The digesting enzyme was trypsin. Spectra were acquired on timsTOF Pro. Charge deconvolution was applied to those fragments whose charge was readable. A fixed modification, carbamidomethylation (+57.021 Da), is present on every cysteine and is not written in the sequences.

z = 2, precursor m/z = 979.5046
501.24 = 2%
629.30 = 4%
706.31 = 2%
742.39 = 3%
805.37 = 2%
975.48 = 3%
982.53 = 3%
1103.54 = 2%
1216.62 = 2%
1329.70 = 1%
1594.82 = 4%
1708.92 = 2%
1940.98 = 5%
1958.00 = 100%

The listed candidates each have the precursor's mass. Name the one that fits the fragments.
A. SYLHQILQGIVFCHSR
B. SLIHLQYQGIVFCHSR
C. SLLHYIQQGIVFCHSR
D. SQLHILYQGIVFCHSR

The answer is A, SYLHQILQGIVFCHSR. Looking at matched b and y ions, we get 10 for A, 4 for B, 4 for C and 4 for D.

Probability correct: 0.99
Annotation: 501.24 (b4), 629.30 (b5), 706.31 (y5), 742.39 (b6), 805.37 (y6), 975.48 (y8), 1103.54 (y9), 1216.62 (y10), 1329.70 (y11), 1594.82 (y13), 1958.00 (parent)